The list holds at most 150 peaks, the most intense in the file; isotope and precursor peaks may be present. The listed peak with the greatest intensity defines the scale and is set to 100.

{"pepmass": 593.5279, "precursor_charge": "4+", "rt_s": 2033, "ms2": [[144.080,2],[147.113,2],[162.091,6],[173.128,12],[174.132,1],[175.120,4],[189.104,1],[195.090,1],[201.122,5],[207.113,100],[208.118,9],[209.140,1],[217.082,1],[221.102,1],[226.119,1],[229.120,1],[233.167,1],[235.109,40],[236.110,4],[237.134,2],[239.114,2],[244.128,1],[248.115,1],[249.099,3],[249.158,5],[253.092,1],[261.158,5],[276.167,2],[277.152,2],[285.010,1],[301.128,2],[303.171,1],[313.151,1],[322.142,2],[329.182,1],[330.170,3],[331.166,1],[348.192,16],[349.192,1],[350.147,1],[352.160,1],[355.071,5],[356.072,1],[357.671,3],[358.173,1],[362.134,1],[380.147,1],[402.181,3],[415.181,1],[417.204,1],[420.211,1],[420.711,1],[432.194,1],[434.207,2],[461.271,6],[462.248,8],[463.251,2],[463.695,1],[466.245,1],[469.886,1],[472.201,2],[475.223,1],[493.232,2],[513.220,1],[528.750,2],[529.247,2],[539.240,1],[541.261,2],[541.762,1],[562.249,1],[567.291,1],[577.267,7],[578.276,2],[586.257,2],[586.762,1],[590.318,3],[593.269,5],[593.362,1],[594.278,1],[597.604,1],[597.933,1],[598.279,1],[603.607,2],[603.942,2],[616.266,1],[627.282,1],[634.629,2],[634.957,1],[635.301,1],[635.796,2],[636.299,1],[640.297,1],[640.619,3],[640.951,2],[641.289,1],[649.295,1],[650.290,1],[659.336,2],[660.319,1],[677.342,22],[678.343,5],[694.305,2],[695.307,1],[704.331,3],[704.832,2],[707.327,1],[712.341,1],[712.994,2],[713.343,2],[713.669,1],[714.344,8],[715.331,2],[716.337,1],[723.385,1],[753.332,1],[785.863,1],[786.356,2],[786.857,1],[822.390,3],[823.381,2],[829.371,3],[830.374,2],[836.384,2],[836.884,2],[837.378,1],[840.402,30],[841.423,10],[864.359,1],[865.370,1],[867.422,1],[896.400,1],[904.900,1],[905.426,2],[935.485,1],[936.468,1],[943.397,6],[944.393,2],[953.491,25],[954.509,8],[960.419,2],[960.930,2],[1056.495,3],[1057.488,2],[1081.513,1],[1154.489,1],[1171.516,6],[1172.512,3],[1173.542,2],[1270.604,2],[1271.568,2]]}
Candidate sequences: {"SFSIQHTYHVDINDHDWTR": "99%"}
Modifications: none
Molecular formula: C105H147N31O33
Calculated monoisotopic mass: 2370.0778 Da
Matched intensity: 57%
Bonds covered: 16 of 18
Protein: Semenogelin-2 (SEMG2, Q02383)
Residues: 62-80
Organism: Homo sapiens
Observed mass: 2370.082 Da
Specificity: one end was not made by the enzyme
Stretches of unproven order: S1-F2, I4-Q5
Peak identities: 173.128 is SI-CO internal | 174.132 is SI-CO internal 13C | 175.120 is y1 | 201.122 is SI internal | 207.113 is a2 | 208.118 is a2 13C | 209.140 is HV-CO internal | 221.102 is HT-H2O internal | 229.120 is DI internal | 235.109 is b2 | 236.110 is b2 13C | 237.134 is HV internal | 239.114 is HT internal | 253.092 is DH internal | 276.167 is y2 | 301.128 is YH internal | 322.142 is b3 | 329.182 is SIQ internal | 348.192 is FSI internal | 349.192 is FSI internal 13C | 352.160 is HVD internal | 357.671 is y5^2 | 358.173 is y5^2 13C | 402.181 is HTY internal | 415.181 is y6^2 | 462.248 is y3 | 463.251 is y3 13C | 463.695 is y7-NH3^2 | 466.245 is SIQH internal | 469.886 is y11^3 | 472.201 is y7^2 | 528.750 is y8^2 | 529.247 is y8^2 13C | 539.240 is HTYH internal | 577.267 is y4 | 586.257 is y9^2 | 586.762 is y9^2 13C | 603.607 is y14^3 | 603.942 is y14^3 13C | 627.282 is y10-NH3^2 | 635.796 is y10^2 | 636.299 is y10^2 13C | 649.295 is b11-H2O^2 | 704.331 is y11^2 | 704.832 is y11^2 13C | 712.994 is y17^3 | 714.344 is y5 | 785.863 is y12^2 | 829.371 is y6 | 830.374 is y6 13C | 836.384 is y13^2 | 836.884 is y13^2 13C | 896.400 is y14-NH3^2 | 904.900 is y14^2 | 943.397 is y7 | 944.393 is y7 13C | 960.419 is y15-NH3^2 | 960.930 is y15-NH3^2 13C | 1056.495 is y8 | 1057.488 is y8 13C | 1154.489 is y9-NH3 | 1171.516 is y9 | 1172.512 is y9 13C | 1270.604 is y10

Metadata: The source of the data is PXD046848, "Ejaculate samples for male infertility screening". The specimen is from Homo sapiens. Digestion: trypsin. The instrument was Q Exactive HF.